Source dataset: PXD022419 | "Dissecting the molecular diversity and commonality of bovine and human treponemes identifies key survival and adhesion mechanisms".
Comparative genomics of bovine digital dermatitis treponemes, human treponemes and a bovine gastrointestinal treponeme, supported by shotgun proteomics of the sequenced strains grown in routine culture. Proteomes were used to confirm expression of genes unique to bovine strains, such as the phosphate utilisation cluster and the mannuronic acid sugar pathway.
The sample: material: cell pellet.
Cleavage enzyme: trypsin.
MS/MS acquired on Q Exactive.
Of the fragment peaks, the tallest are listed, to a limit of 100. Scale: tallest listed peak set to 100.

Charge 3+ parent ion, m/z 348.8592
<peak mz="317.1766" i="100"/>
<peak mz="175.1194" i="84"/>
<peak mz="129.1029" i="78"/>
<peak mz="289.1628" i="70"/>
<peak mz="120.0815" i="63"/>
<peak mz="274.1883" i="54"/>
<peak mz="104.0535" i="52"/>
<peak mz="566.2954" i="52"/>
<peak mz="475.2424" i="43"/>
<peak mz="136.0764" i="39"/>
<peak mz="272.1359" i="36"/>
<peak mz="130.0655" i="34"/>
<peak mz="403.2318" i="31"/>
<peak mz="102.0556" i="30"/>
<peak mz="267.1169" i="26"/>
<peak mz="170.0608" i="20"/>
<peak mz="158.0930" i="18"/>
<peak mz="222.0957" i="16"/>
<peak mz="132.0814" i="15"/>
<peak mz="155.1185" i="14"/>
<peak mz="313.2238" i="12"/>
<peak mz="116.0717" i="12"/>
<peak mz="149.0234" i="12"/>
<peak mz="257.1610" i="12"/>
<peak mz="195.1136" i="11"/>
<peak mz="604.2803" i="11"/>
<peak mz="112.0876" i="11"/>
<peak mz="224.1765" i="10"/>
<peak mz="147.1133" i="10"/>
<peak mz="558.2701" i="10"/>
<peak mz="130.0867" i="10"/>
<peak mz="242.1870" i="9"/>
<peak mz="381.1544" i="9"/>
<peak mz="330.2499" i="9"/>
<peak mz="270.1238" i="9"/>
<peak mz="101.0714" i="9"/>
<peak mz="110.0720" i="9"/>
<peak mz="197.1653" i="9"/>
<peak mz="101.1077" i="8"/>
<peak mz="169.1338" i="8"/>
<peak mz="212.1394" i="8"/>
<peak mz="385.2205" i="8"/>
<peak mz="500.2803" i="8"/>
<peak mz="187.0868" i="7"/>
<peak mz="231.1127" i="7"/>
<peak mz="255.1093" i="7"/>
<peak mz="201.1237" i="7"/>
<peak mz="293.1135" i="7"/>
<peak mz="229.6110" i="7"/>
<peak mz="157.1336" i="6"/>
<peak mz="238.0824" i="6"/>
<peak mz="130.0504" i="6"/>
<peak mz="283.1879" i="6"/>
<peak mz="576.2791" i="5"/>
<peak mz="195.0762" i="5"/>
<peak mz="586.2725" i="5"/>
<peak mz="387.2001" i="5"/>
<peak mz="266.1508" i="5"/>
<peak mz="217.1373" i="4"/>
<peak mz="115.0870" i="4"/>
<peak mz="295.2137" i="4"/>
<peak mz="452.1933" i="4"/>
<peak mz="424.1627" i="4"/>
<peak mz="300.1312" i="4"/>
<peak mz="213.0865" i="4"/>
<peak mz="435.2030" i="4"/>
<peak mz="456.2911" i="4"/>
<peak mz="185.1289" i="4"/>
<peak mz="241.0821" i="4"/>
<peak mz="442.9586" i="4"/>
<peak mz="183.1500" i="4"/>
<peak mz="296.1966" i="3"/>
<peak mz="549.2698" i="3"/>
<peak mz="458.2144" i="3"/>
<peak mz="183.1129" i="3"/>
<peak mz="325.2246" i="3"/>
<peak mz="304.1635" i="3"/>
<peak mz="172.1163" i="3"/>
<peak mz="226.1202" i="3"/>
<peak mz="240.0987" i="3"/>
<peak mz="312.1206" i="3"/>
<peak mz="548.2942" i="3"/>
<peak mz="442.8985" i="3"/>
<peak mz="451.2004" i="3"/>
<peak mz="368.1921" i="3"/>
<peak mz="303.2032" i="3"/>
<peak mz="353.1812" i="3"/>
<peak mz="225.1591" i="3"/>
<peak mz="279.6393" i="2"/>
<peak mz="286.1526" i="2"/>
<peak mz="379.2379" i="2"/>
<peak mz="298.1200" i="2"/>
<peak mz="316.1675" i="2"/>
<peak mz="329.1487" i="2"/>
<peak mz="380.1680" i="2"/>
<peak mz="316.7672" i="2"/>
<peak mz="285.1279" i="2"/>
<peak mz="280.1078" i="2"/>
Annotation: 101.0714 = Q immonium, 101.1077 = a1, 102.0556 = E immonium, 112.0876 = R-NH3 immonium, 158.0930 = y1-NH3, 175.1194 = y1, 212.1394 = b4-H2O++, 224.1765 = b2-H2O, 225.1591 = b2-NH3, 229.6110 = y3-NH3++, 242.1870 = b2, 272.1359 = y2-NH3, 289.1628 = y2, 295.2137 = b3-H2O, 296.1966 = b3-NH3, 313.2238 = b3, 329.1487 = int. AQE, 458.2144 = y3-NH3, 475.2424 = y3, 586.2725 = y4-H2O, 604.2803 = y4
Proposed peptide: KLAQEWNR (near certain, 99%)
PTMs: none
Molecular formula: C46H73N15O13
Error: +4.3 ppm
Cleavages seen: 6 of 7
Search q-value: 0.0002
Precursor neutral mass: 1043.556 Da